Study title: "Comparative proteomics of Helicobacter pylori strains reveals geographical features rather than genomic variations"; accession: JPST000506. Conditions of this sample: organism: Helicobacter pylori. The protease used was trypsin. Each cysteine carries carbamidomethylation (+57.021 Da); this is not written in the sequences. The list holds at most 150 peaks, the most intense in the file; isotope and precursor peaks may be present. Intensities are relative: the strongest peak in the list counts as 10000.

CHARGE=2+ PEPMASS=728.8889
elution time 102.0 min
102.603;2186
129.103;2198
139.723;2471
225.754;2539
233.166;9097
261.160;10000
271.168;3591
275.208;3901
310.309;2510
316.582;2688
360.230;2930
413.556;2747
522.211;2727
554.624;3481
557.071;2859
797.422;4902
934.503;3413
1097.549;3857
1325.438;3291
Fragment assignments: 275.208 is y2; 797.422 is y7; 1097.549 is y9; 261.160 is b2; 360.230 is b3; 129.103 is y1-H2O; 233.166 is a2
Ranked matches:
1. LFVYHAENAHKK - 0.90
Elemental formula: C68H101N19O17
Matched intensity: 52%
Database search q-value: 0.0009
Protein match: Protoporphyrinogen IX oxidase (HP_1484, O26018)
Organism: Helicobacter pylori
Precursor neutral mass: 1455.763 Da